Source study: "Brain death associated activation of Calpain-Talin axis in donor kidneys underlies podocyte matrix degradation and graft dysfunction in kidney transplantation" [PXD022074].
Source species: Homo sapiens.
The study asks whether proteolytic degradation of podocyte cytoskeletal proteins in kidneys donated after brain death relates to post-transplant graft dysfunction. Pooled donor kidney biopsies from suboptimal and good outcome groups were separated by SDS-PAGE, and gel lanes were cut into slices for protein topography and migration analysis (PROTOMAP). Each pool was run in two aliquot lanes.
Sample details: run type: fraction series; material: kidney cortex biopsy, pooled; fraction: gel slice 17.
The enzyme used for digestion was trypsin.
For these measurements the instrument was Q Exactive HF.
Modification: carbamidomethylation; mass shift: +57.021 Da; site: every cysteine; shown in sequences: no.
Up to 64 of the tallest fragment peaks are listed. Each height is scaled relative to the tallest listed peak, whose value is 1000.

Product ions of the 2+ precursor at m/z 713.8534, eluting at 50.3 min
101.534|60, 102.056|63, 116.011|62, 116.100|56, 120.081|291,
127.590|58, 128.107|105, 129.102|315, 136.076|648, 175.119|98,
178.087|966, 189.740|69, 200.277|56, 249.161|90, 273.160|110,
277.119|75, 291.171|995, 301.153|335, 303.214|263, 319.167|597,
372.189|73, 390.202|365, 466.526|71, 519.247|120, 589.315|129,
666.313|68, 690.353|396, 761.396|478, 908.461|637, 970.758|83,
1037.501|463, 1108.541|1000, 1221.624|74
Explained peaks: y2 (303.21), y5 (589.32), y6 (690.35), y7 (761.40), y8 (908.46), y9 (1037.50), y10 (1108.54), y11 (1221.62), b2 (319.17), b3 (390.20), b4 (519.25), b5 (666.31), y1-H2O (129.10), b2-H2O (301.15), b3-H2O (372.19), a1 (178.09), a2 (291.17), int. EF (277.12), E immonium (102.06), F immonium (120.08), Y immonium (136.08)
Candidate: [Acetyl]-YLAEFATGNDRK, 0.85; or another sequence or form, 0.15
Elemental formula: C63H95N17O21 | Precursor mass error: +2.4 ppm | Matched intensity: 90% | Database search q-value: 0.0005 | Source protein: 14-3-3 protein epsilon (YWHAE, P62258) | Neutral mass: 1425.692 Da | Residues whose order the peaks leave open: G8-D10, R11-K12